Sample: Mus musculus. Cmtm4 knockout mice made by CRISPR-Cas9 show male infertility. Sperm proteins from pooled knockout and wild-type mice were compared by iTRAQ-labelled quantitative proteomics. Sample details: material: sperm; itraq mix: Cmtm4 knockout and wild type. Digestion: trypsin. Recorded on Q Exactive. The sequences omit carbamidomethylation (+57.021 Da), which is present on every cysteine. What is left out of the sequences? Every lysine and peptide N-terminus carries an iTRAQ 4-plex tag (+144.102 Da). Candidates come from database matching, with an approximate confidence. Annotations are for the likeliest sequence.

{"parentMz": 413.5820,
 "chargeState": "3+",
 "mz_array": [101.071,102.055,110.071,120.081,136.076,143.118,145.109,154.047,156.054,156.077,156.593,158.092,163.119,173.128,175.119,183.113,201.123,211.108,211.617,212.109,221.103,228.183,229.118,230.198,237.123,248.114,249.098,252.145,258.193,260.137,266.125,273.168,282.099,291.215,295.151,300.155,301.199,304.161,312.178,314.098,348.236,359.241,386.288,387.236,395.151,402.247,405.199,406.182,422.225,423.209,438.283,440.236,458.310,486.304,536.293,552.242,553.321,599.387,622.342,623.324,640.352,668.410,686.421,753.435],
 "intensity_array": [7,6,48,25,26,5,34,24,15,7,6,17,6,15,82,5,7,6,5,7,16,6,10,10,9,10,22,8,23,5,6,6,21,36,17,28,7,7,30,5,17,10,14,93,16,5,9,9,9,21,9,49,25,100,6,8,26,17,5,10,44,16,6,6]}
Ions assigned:
175.119: y1 +R
312.178: y2 +H
156.593: y2^2+
440.236: y3 +Q
553.321: y4 +L
640.352: y5 +S
753.435: y6 +L
258.193: b1 +L
387.236: b2 +E
486.304: b3 +V
599.387: b4 +L
686.421: b5 +S
158.092: y1-NH3
295.151: y2-NH3
422.225: y3-H2O
423.209: y3-NH3
212.109: y3-NH3^2+
536.293: y4-NH3
622.342: y5-H2O
623.324: y5-NH3
668.410: b5-H2O
230.198: a1
359.241: a2
458.310: a3
173.128: internal LS-CO
183.113: internal LS-H2O
201.123: internal LS
211.108: internal EV-H2O
229.118: internal EV
266.125: internal QH
101.071: Imm-Q
102.055: Imm-E
110.071: Imm-H
145.109: intact tag
Call: LEVLSLQHR
Conf.: 0.99
Chemical formula: C52[13C]3H95N16[15N]O15
Mass error: -1.8 ppm
Matched intensity: 67%
Source protein: Dynein regulatory complex subunit 2 (Ccdc65, Q8VHI7)
Location: 416-424
Order not shown by the fragments: none